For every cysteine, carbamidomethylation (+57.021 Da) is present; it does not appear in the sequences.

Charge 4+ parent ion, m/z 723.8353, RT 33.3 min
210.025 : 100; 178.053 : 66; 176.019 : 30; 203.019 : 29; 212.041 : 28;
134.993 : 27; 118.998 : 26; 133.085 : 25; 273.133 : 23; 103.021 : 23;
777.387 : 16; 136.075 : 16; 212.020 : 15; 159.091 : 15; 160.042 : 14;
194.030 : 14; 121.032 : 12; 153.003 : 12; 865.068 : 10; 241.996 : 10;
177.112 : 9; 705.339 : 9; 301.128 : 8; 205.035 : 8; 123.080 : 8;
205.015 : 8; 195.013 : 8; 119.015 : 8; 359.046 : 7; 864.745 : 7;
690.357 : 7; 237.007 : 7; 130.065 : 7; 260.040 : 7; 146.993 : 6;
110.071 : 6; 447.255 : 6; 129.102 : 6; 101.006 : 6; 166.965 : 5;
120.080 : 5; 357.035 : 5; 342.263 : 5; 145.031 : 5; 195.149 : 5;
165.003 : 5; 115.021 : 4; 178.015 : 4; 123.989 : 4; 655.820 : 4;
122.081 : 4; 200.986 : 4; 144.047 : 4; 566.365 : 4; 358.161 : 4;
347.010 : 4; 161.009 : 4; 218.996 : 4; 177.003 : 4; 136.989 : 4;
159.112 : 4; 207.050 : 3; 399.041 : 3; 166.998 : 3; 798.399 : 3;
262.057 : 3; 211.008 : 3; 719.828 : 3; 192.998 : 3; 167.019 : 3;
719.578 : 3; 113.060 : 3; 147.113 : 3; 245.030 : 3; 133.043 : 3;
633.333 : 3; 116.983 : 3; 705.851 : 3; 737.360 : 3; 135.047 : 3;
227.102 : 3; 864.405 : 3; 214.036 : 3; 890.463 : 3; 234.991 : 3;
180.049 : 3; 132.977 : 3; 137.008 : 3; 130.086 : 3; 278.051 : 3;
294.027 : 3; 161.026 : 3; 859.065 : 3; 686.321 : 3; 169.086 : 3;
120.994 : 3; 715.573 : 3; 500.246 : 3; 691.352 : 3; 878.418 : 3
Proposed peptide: NWVERN[Deamidated]SYSCSVVHEGLHNHHTTK (long shot)
Precursor neutral mass: 2891.312 Da
What each peak is:
* 110.071 = imm H
* 129.102 = y1-18
* 130.086 = y1-17
* 133.043 = imm C(cam)
* 136.075 = imm Y
* 147.113 = y1
* 159.091 = imm W
* 273.133 = a2
* 301.128 = b2
* 655.820 = y11(2+)
* 719.578 = parent-17(4+)
* 719.828 = parent-17(4+)+i
* 737.360 = y6
* 798.399 = y14(2+)
* 864.745 = y22(3+)
* 878.418 = y15(2+)

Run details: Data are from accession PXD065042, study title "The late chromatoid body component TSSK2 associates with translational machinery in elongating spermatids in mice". Biological source: Mus musculus. Conditions of this sample: strain: C57BL/6; material: testis lysate; treatment: control mouse IgG immunoprecipitation; extract: co-immunoprecipitation on Protein G beads. Digestion protease: trypsin. Instrument: Q Exactive HF; fragmentation: HCD.